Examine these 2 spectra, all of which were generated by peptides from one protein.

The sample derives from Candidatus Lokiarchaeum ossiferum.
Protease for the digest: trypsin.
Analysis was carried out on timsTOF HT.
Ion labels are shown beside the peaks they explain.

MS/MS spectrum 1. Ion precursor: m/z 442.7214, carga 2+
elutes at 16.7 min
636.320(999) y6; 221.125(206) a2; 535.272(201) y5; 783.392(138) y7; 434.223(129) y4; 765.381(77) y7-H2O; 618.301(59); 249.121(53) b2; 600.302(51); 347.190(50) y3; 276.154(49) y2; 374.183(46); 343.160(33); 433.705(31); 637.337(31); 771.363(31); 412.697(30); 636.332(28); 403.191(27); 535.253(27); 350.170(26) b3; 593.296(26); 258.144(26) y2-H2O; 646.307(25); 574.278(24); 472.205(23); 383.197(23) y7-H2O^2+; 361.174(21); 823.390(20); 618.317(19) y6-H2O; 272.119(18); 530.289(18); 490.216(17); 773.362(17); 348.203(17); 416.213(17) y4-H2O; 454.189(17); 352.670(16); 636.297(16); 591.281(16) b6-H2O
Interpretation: TFTTSAEK
Reliability: confident
Runners-up: none

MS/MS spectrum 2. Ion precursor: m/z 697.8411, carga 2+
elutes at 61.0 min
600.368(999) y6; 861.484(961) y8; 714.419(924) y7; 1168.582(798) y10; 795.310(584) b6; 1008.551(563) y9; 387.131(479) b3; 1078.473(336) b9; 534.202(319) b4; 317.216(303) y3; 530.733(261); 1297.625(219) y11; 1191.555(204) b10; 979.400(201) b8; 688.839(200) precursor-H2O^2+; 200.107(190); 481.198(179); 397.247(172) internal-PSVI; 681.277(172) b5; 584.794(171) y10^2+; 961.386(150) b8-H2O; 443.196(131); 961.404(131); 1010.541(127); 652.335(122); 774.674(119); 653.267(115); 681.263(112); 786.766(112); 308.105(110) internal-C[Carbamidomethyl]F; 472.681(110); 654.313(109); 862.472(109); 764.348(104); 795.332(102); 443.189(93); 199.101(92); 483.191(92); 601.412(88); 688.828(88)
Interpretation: PEC[Carbamidomethyl]FFNPSVIGK
Reliability: confident
Runners-up: none

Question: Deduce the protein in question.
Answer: Actin, cytoplasmic 2 (NEF87_003313, A0ABY6HUK8).

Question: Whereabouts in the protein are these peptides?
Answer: TFTTSAEK (202-209), PECFFNPSVIGK (261-272).

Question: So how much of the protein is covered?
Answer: Coverage = 20/377 residues = 5%.